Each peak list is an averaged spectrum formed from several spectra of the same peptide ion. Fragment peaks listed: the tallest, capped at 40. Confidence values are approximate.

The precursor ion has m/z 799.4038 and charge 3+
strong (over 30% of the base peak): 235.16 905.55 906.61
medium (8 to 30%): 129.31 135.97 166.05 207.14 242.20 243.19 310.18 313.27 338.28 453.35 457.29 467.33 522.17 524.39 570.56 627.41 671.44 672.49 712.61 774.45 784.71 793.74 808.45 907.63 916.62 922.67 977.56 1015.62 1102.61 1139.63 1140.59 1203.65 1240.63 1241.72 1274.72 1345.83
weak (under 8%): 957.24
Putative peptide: QLLEFGLFHGDPHPGNIFAMR
Conf.: fairly high, 90%
Chemical formula: C111H162N30O28S | Monoisotopic mass: 2395.1896 Da | Share of listed intensity explained: 45% | Order not shown by the fragments: Q1-L2, L3-E4, F5-D11, P12-H13, G15-I17, F18-R21
Fragment annotation: b2 (242.20), b3-NH3 (338.28), y8++ (453.35), b4-NH3 (467.33), y4 (524.39), y10++ or y15+++ (570.56), b6-NH3 (671.44), prec-H2O+++ (793.74), y7 (808.45), y8 (905.55), y8 isotope (906.61), y17++ (957.24), b20-H2O++ (1102.61), y10 (1139.63), y10 isotope (1140.59)

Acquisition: Taxonomy: Zea mays. MS/MS fragmentation: HCD. Expect fragment mass errors of up to 0.5 m/z.